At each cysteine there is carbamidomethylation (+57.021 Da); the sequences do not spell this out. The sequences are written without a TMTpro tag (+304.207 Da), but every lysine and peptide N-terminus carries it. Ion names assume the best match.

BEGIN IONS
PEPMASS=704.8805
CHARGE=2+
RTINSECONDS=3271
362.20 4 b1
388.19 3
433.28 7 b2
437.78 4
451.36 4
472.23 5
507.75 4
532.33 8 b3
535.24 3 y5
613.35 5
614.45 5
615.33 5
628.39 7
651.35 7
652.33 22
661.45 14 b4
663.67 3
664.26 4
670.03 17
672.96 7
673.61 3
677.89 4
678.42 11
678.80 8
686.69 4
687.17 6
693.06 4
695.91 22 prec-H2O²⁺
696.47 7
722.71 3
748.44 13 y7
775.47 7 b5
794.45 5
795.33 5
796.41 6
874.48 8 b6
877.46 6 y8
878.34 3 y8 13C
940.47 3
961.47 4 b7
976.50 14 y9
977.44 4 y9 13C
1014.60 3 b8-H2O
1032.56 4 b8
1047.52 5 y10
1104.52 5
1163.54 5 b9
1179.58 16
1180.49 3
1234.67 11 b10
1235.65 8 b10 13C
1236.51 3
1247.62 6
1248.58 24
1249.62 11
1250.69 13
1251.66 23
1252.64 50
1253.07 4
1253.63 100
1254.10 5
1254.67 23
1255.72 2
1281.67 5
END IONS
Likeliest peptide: GAVENVSAMAR
Reliability: high
Modifications: only the fixed ones
Precursor mass error: -0.0 ppm
Share of listed intensity explained: 25%
Protein: Penicillin amidase (KY5_7669c, A0A291QME1)
Position in protein: 539-549
Precursor neutral mass: 1407.746 Da

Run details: Sampled organism(s): Streptomyces formicae. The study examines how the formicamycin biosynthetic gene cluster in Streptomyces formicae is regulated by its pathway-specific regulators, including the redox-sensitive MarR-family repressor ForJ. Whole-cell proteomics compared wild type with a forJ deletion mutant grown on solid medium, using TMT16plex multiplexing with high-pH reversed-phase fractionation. Experimental condition: material: whole-cell biomass; medium: SFM agar; time: 5 days growth. Proteins were digested with trypsin. Note that the data were acquired on Orbitrap Eclipse with CID fragmentation. Fragment m/z values are accurate only to about 0.5.